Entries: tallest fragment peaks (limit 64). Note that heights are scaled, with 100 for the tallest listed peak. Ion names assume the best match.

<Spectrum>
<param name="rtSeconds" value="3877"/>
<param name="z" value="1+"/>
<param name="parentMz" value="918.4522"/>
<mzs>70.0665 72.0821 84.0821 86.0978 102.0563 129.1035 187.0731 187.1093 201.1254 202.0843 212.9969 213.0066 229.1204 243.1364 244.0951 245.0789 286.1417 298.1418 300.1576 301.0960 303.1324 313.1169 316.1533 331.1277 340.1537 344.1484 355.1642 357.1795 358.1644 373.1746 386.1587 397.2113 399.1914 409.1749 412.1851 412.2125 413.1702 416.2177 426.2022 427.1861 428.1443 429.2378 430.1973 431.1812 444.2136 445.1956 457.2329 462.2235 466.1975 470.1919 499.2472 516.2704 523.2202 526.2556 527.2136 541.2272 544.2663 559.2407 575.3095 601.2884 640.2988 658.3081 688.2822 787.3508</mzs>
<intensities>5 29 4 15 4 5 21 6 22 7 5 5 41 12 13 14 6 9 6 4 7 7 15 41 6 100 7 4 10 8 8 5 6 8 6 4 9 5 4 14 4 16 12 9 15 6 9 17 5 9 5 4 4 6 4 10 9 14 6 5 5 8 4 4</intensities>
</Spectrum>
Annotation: 344.1484 = b3, 331.1277 = int SGGE, 229.1204 = b2, 72.0821 = imm. V, 201.1254 = a2, 187.0731 = int GE, 462.2235 = y5, 429.2378 = a4, 86.0978 = imm. L/I, 316.1533 = a3, 444.2136 = y5-H2O, 245.0789 = int ED, 244.0951 = int GGE, 243.1364 = y2-H2O, 358.1644 = int EDL, 544.2663 = b5, 457.2329 = b4, 658.3081 = b7, 373.1746 = int DLSG, 202.0843 = int SGG, 300.1576 = y3-H2O, 575.3095 = y6, 526.2556 = b5-H2O, 445.1956 = int EDLS, 340.1537 = int EDL-H2O, 601.2884 = b6, 640.2988 = b7-H2O, 102.0563 = imm. E, 357.1795 = y4-H2O, 516.2704 = a5, 787.3508 = b8
ID: VEDLSGGEL
Est. probability: 90%
Other candidates: VEDLSLEN (5%)
Another sequence also explains some of the peaks.
Modifications: none
Chemical formula: C38H63N9O17
Share of listed intensity explained: 69%
Source protein: ATP-binding cassette sub-family E member 1 (ABCE1, P61221)
Residues: 214-222
Taxon: Homo sapiens

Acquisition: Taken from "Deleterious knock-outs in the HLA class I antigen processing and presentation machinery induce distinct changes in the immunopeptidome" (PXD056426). Species of origin: Homo sapiens. Experimental condition: strain: HAP1; material: cultured cells; extract: HLA class I immunopeptides (W6/32 immunoprecipitation). Protease digestion: not performed. Measured on Q Exactive HF (HCD).